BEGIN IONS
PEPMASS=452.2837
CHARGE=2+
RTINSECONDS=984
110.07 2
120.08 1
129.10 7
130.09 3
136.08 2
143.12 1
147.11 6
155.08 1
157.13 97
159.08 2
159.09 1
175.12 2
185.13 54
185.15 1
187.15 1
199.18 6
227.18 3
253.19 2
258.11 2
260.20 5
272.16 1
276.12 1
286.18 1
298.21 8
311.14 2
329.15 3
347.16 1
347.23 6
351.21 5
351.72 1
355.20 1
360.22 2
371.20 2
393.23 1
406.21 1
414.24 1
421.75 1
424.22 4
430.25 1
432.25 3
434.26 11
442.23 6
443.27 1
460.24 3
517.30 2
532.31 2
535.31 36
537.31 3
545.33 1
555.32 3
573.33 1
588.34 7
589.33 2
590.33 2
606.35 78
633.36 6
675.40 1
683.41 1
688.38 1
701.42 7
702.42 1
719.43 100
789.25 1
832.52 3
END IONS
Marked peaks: {"147.11": "y1", "260.20": "y2", "347.23": "y3", "434.26": "y4", "535.31": "y5", "606.35": "y6", "719.43": "y7", "360.22": "y7^2", "832.52": "y8", "185.13": "b2", "298.21": "b3", "129.10": "y1-H2O", "130.09": "y1-NH3", "517.30": "y5-H2O", "588.34": "y6-H2O", "701.42": "y7-H2O", "351.21": "y7-H2O^2", "157.13": "a2", "199.18": "int(LL-CO)", "227.18": "int(LL)", "258.11": "int(TSS-H2O)", "276.12": "int(TSS)", "286.18": "int(LAT)", "347.16": "int(ATSS)"}
Leading candidate: ALLATSSLK, 0.99
Modified residues: none | Share of listed intensity explained: 86% | Bond coverage: 8 of 8 | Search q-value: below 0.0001 | Protein match: ABC transporter periplasmic binding domain protein (DEACI_0588, A0A8S0WE90) | Position in protein: 359-367 | Species: Acididesulfobacillus acetoxydans

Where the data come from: Sampled organism(s): Acididesulfobacillus acetoxydans. Enzymatic digestion was performed using trypsin. Note that the data were acquired on Orbitrap Exploris 480 with HCD fragmentation.